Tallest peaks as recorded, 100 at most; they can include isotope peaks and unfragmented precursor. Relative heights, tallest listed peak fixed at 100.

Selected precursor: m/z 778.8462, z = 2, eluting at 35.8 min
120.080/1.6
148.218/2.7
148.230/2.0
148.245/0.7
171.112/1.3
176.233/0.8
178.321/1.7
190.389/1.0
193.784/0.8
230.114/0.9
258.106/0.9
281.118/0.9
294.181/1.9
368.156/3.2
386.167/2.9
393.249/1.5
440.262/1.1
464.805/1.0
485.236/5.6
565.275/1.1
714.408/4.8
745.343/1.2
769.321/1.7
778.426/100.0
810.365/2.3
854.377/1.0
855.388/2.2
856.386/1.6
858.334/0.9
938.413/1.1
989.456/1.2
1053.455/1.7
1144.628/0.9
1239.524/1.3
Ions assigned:
immonium F: 120.08
b2: 171.11
y8: 810.37
y10: 938.41
y11-CH4SO: 989.46
y11: 1053.46
y13: 1239.52
Leading candidate: VAFGEDGAGSSVGEM[+15.9949]K, 90%
Modifications: oxidation on M15
Formula: C64H101N17O26S
Theoretical neutral mass: 1555.6824 Da
Cleavages seen: 5 of 15
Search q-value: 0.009
Precursor neutral mass: 1555.678 Da
Residues the ladder does not order: V1-A2, G4-E5, G7-A8, G9-K16

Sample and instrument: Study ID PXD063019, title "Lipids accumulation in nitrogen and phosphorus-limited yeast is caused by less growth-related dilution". The study covers Yarrowia lipolytica and Rhodotorula toruloides. Cryomilled cells lysed in SDS, reduced, NEM-alkylated, methanol-chloroform precipitated, UPS2 spiked, LysC/trypsin digested, medium-pH reverse-phase fractionated into 24 fractions; label-free DDA on nLC-1200 with Orbitrap Fusion Lumos, 90-min gradient. The sample: strain: IFO0880; material: cells; method: label-free data-dependent acquisition, Orbitrap Fusion Lumos. The peptides result from digestion with trypsin. MS/MS fragmentation: HCD.